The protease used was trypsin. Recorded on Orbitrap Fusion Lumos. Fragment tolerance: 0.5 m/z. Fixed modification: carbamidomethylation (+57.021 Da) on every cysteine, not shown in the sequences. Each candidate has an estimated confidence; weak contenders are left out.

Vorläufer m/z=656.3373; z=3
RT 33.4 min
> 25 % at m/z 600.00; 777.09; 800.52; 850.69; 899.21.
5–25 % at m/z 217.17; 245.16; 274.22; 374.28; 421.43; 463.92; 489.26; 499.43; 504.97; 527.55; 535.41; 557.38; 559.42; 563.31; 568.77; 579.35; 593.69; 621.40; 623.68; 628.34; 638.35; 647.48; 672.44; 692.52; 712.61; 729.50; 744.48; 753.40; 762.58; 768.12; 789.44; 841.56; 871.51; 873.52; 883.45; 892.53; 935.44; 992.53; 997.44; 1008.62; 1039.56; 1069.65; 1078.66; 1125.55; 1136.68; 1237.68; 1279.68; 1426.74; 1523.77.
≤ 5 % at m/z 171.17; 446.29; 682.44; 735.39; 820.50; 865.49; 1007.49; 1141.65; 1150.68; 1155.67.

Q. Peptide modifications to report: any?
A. No, none to report.

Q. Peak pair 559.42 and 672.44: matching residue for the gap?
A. The spacing of 113.02 matches leucine or isoleucine (L/I), whose residue mass is 113.08.

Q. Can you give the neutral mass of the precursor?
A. Using (m/z − 1.00728) × 3, the mass is 1965.990 Da.

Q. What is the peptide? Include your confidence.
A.
#1 VAPFEDATGAHAGALLGDVR (very strong)

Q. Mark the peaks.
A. 600.00 = y18 3+, 777.09 = y16 2+, 899.21 = y18 2+, 850.69 = y17 2+, 800.52 = y8, 871.51 = y9, 274.22 = y2, 712.61 = y15 2+, 768.12 = y16-H2O 2+, 841.56 = y17-H2O 2+, 1008.62 = y10, 559.42 = y5, 623.68 = y19 3+, 672.44 = y6, 504.97 = y10 2+, 1136.68 = y12, 1237.68 = y13, 568.77 = y12 2+, 446.29 = y4, 171.17 = b2

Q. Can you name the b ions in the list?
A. b2.